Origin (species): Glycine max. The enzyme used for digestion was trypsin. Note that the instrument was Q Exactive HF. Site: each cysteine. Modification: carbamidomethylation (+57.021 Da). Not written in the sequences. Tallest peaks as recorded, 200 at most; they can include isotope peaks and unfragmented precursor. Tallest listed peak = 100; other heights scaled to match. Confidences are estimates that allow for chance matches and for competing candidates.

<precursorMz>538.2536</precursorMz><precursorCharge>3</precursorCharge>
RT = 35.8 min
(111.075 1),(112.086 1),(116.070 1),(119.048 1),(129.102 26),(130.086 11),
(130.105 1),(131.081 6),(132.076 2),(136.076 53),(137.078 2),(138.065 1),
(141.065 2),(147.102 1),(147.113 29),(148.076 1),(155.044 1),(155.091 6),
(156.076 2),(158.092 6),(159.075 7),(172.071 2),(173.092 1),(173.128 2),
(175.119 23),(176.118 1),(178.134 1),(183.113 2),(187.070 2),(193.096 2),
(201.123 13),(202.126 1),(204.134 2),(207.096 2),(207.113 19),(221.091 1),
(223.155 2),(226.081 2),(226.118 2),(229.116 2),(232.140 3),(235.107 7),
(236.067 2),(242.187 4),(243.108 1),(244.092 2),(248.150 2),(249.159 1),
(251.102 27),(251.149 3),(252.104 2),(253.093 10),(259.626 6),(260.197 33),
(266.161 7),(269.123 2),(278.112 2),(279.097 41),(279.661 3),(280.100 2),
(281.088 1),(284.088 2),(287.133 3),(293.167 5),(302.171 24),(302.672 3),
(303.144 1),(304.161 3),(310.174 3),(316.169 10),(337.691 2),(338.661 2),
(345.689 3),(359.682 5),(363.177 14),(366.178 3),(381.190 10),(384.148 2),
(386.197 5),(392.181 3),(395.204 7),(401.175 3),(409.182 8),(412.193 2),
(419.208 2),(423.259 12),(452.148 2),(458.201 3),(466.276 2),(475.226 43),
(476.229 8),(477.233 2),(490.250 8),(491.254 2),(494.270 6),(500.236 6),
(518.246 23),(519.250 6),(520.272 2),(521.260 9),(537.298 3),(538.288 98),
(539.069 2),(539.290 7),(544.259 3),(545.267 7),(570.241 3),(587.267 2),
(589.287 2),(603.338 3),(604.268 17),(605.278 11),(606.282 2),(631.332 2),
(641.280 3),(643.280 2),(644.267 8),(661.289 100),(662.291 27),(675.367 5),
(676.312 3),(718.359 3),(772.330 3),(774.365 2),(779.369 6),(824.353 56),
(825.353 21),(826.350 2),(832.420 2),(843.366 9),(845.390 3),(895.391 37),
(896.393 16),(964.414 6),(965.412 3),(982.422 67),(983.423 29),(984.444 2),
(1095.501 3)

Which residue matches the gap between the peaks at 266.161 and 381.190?
That is a gap of 115.029, so it matches aspartate (D) (residue mass 115.027).

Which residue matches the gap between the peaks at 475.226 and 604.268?
A difference of 129.042 is observed; it matches glutamate (E), residue mass 129.043.

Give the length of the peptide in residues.
The peptide has 14 residues.

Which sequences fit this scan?
HKDHISAYGEGNER
P(correct): 99%
Competing matches: none in contention

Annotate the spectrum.
112.09	imm. R-NH3
131.08	internal-SA-CO
136.08	imm. Y
137.08	imm. Y M+1
141.07	internal-SA-H2O
158.09	y1-NH3
159.08	internal-SA
172.07	internal-GN
173.13	internal-IS-CO
175.12	y1
183.11	internal-IS-H2O
187.07	internal-GE
193.10	internal-YG-CO
201.12	internal-IS
202.13	internal-IS M+1
207.11	internal-AY-CO
221.09	internal-YG
223.16	internal-HI-CO
226.08	internal-NE-H2O
235.11	internal-AY
244.09	internal-NE
248.15	b2-H2O
251.15	internal-HI
253.09	internal-DH
259.63	b4^2
266.16	b2
287.13	y2-NH3
304.16	y2
316.17	b5^2
359.68	b6^2
363.18	b3-H2O
366.18	internal-DHI
381.19	b3
386.20	b7-H2O^2
395.20	b7^2
401.18	y3-NH3
458.20	y4-NH3
475.23	y4
476.23	y4 M+1
477.23	y4 M+2
490.25	a4
491.25	a4 M+1
494.27	internal-KDHI
500.24	b4-H2O
518.25	b4
519.25	b4 M+1
603.34	a5
604.27	y5
631.33	b5
643.28	y6-H2O
644.27	y6-NH3
661.29	y6
662.29	y6 M+1
718.36	b6
824.35	y7
825.35	y7 M+1
826.35	y7 M+2
895.39	y8
896.39	y8 M+1
964.41	y9-H2O
965.41	y9-H2O M+1
982.42	y9
983.42	y9 M+1
1095.50	y10

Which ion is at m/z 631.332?
Ion: b5. m/z: 631.332. Corresponds to the first 5 residues (HKDHI), charge 1+.

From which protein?
Glutamine synthetase (LOC100780873, I1MFC4), residues 337 to 350; number of other genes with the same peptide: 5.

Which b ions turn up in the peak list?
b2, b3, b4, b5, b6 and b7.

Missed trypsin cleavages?
It contains 1, located after K2.